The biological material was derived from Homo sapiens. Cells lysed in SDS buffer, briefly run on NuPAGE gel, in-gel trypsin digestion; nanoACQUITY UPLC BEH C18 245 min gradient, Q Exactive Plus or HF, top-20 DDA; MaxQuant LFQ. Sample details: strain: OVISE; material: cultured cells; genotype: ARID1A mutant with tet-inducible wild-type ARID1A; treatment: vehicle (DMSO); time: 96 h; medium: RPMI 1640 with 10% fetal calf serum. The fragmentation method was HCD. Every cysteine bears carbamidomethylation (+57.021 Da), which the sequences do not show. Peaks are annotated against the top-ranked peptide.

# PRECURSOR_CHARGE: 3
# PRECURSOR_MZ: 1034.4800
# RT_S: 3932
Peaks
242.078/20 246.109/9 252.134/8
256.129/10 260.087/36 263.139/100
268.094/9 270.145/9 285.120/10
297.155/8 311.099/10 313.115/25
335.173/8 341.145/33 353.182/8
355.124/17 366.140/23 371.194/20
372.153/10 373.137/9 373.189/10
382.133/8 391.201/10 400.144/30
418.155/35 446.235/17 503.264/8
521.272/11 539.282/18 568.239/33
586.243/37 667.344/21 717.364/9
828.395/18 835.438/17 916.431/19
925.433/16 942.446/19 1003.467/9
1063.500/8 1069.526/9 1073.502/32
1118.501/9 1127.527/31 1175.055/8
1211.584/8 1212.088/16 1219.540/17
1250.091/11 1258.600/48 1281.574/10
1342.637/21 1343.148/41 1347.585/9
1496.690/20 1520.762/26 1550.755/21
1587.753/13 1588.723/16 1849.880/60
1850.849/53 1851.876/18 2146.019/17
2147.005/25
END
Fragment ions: 263.14 is y2, 391.20 is y3, 828.40 is y7, 1281.57 is y11, 1496.69 is y13, 1849.88 is y16, 925.43 is y16++, 2146.02 is y19, 1073.50 is y19++, 1258.60 is y23++, 1342.64 is y25++, 260.09 is b3, 418.16 is b5, 586.24 is b7, 373.19 is y3-H2O, 916.43 is y16-H2O++, 1250.09 is y23-NH3++, 242.08 is b3-H2O, 313.12 is b4-H2O, 400.14 is b5-H2O, 568.24 is b7-H2O, 1587.75 is b17-H2O, 1588.72 is b17-NH3, 1347.59 is b27-NH3++, 246.11 is internal SAS, 252.13 is internal PAT-H2O, 256.13 is internal ASP, 270.15 is internal PAT, 297.16 is internal PAQ, 353.18 is internal SPAP, 371.19 is internal PATT, 539.28 is internal PAPATT, 1343.15 is y25++ isotope, 2147.01 is y19 isotope
Proposed peptide: GDSASPAPATTPAQPQQSQSQTHHTAQQPF
Probability: 90%
Modified residues: none | Calculated monoisotopic mass: 3100.4235 Da | Precursor mass error: -1.7 ppm | Matched intensity: 63% | From protein: Ubiquitin-associated protein 2 (UBAP2, Q5T6F2) | Protein positions: 872-901 | Organism: Homo sapiens | Observed mass: 3100.418 Da | Order not shown by the fragments: G1-S3, A4-S5, P6-A7, P8-T11, P12-Q14, P15-Q17, S18-Q19, S20-H23, H24-Q27, P29-F30